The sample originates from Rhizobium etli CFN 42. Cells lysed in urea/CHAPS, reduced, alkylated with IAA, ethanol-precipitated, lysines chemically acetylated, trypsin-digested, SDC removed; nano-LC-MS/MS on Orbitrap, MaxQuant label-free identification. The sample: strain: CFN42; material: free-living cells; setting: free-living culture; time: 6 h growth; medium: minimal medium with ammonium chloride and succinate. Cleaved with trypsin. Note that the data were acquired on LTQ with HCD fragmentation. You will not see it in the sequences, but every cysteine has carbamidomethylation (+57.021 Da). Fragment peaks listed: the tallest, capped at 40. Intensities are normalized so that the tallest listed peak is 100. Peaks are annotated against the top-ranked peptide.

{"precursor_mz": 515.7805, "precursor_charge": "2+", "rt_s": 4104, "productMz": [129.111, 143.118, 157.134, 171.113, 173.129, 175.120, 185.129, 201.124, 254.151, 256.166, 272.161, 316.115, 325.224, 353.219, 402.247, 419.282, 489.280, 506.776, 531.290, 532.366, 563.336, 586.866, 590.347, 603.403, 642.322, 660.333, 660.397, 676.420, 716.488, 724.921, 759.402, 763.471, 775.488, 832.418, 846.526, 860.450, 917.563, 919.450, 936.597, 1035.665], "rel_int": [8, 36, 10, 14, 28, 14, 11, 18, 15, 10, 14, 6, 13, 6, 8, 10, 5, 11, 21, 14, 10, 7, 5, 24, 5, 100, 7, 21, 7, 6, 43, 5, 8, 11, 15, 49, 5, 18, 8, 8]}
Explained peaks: 175.120 y1, 402.247 y3, 531.290 y4, 660.333 y5, 759.402 y6, 860.450 y7, 171.113 b2, 272.161 b3, 642.322 y5-H2O, 254.151 b3-H2O, 353.219 b4-H2O, 143.118 a2, 506.776 prec-H2O²⁺, 173.129 TV-CO internal, 201.124 TV internal
Sequences that fit:
1. GLTVEENIR [firm]
Chemical formula: C43H75N13O16; Mass error: +0.9 ppm; Intensity explained: 60%; Bond coverage: 6 of 8; Protein's organism: Rhizobium etli